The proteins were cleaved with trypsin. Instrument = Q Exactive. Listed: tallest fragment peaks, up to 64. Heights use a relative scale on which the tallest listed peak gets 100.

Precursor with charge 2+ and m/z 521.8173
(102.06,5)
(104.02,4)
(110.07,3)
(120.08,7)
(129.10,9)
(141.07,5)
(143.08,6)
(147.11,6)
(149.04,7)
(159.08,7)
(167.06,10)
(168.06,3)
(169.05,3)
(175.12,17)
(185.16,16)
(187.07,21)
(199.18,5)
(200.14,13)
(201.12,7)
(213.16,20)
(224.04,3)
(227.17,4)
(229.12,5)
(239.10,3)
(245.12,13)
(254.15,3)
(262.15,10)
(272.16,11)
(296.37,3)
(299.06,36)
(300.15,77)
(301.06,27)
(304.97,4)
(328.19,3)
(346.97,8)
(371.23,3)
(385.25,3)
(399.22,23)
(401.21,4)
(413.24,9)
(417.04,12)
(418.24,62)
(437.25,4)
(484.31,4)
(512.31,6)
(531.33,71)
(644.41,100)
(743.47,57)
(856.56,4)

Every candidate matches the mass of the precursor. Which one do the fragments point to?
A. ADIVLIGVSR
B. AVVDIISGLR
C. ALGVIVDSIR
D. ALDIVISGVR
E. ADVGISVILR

(A)
Ion types: b and y; matched: 11 for A, 1 for B, 1 for C, 7 for D and 3 for E.

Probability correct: 99%
Fragment assignments: {"175.12": "y(1)", "262.15": "y(2)", "418.24": "y(4)", "531.33": "y(5)", "644.41": "y(6)", "743.47": "y(7)", "856.56": "y(8)", "187.07": "b(2)", "300.15": "b(3)", "399.22": "b(4)", "512.31": "b(5)", "245.12": "y(2)-NH3", "401.21": "y(4)-NH3", "159.08": "a(2)", "272.16": "a(3)", "371.23": "a(4)", "484.31": "a(5)", "185.16": "int(IV-CO)", "199.18": "int(LI-CO)", "201.12": "int(DI-CO)", "213.16": "int(IV)", "227.17": "int(LI)", "229.12": "int(DI)", "328.19": "int(DIV)"}